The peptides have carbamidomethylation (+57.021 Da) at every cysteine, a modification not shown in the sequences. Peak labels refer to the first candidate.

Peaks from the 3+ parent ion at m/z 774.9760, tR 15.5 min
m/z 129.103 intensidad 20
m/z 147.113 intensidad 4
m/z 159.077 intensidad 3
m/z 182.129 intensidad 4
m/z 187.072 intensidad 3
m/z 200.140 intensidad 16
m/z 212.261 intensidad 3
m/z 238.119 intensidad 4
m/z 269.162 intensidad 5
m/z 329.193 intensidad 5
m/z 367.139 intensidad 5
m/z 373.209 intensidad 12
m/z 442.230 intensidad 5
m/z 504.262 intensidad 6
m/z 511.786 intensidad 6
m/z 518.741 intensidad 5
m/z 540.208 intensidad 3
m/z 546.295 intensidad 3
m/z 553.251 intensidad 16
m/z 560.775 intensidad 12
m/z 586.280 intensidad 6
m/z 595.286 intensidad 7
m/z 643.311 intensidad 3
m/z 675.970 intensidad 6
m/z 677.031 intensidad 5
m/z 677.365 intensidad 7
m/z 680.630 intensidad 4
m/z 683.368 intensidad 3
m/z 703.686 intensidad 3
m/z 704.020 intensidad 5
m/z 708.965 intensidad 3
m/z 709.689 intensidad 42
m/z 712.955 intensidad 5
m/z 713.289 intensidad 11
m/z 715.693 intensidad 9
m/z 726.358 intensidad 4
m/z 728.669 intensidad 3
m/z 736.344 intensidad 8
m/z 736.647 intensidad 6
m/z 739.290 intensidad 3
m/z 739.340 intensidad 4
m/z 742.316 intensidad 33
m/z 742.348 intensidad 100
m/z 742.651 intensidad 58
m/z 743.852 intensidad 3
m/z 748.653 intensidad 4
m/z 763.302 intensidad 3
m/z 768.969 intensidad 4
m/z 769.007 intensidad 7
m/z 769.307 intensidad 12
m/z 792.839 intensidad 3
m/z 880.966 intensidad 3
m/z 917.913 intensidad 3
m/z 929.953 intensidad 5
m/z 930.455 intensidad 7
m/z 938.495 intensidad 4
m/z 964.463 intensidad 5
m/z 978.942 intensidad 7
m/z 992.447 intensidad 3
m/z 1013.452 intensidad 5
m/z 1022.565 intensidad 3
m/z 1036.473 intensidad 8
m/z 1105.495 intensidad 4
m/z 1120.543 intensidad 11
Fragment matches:
- 159.077: a2
- 187.072: b2
- 329.193: y3
- 712.955: y18+++
- 713.289: y18+++ M+1
- 739.290: y12++
- 742.316: prec-H3PO4+++
- 742.651: prec-H3PO4+++ M+1
- 768.969: prec-H2O+++
- 769.307: prec-NH3+++
First choice: GESAEDKEHEEGRDS[Phospho]EEGPR
Confidence in the match: 55%
Lower-ranked matches: GES[Phospho]AEDKEHEEGRDSEEGPR, 5%
Localization is not certain.
Observed mass: 2321.906 Da

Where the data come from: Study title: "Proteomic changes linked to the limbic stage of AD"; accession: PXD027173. Species of origin: Homo sapiens. Conditions of this sample: material: brain tissue, entorhinal cortex; clinical group: Alzheimer's disease (Braak stage III-IV); extract: Fe(III)-IMAC phosphopeptide enrichment. Proteins were subjected to digestion with trypsin. These are HCD spectra acquired on Q Exactive HF.